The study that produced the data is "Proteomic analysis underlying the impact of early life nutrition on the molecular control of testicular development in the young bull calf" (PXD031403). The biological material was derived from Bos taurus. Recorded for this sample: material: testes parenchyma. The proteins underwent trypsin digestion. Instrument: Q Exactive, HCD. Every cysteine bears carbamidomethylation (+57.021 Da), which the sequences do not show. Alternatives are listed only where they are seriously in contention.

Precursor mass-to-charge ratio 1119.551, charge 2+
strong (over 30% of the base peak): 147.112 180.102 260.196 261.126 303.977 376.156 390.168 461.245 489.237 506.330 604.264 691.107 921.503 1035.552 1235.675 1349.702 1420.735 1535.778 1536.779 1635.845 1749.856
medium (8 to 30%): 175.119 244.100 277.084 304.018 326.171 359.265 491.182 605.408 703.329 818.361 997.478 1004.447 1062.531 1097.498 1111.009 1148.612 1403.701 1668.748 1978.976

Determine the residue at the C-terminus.
Lysine, K.

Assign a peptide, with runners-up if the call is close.
- IM(+15.99)EVDVDANSLNSNDVFVLK: 99%

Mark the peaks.
147.11 = y1 | 260.20 = y2 | 261.13 = b2 | 277.08 = internal-M(+15.99)E | 326.17 = b3-CH4SO | 359.27 = y3 | 376.16 = internal-M(+15.99)EV | 390.17 = b3 | 461.25 = a4 | 489.24 = b4 | 491.18 = internal-M(+15.99)EVD | 506.33 = y4 | 604.26 = b5 | 605.41 = y5 | 703.33 = b6 | 818.36 = b7 | 921.50 = y8 | 1035.55 = y9 | 1148.61 = y10 | 1235.68 = y11 | 1349.70 = y12 | 1403.70 = y13-NH3 | 1420.74 = y13 | 1535.78 = y14 | 1536.78 = y14 iso1 | 1749.86 = y16

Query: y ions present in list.
y1, y2, y3, y4, y5, y8, y9, y10, y11, y12, y13, y14 and y16.

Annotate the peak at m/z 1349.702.
m/z 1349.702 corresponds to y12, i.e. the last 12 residues (NSLNSNDVFVLK), charge 1+.

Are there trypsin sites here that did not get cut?
No missed sites.